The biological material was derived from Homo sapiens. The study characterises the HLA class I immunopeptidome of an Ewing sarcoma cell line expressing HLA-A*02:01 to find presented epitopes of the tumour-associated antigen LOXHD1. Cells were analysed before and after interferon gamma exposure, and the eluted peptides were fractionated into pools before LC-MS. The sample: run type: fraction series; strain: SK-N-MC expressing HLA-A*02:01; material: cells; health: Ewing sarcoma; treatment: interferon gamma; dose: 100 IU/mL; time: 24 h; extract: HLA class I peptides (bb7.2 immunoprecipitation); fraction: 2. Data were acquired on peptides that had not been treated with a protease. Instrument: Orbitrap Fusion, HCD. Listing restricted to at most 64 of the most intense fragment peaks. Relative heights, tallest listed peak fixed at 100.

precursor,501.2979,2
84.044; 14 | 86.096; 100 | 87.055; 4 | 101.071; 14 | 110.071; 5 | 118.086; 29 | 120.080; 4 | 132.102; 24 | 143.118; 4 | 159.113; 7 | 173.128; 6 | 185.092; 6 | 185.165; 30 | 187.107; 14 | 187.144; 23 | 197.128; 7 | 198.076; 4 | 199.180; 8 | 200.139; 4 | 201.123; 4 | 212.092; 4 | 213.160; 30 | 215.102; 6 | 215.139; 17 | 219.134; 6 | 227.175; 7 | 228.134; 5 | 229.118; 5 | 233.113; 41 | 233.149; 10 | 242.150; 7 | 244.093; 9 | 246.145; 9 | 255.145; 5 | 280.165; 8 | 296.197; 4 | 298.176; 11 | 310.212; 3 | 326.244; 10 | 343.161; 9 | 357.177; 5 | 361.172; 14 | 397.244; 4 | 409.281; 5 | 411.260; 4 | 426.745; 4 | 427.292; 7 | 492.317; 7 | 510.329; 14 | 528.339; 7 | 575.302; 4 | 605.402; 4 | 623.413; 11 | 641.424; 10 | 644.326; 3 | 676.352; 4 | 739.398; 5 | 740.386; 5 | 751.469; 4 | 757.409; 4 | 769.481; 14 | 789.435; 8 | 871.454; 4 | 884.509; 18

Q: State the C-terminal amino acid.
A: V, that is, valine.

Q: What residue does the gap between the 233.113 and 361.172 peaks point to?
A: Between the peaks lies a gap of 128.059, matching glutamine (Q), for which the residue mass is 128.059.

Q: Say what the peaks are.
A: 118.086 y1 +V; 233.113 y2 +D; 361.172 y3 +Q; 575.302 y5 +TI; 676.352 y6 +T; 789.435 y7 +L; 213.160 b2 +VI; 326.244 b3 +L; 427.292 b4 +T; 528.339 b5 +T; 641.424 b6 +I; 769.481 b7 +Q; 884.509 b8 +D; 215.102 y2-H2O; 343.161 y3-H2O; 409.281 b4-H2O; 510.329 b5-H2O; 623.413 b6-H2O; 751.469 b7-H2O; 185.165 a2; 187.144 int. LT-CO; 197.128 int. LT-H2O; 199.180 int. IL-CO; 215.139 int. LT; 227.175 int. IL; 242.150 int. IQ; 244.093 int. QD; 357.177 int. IQD; 84.044 Q-NH3 immonium; 86.096 L/I immonium; 101.071 Q immonium

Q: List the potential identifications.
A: VILTTIQDV, 0.99

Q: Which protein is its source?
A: Ubiquitin carboxyl-terminal hydrolase 24 (USP24, Q9UPU5), residues 337 to 345.

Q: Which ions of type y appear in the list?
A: y1, y2, y3, y5, y6 and y7.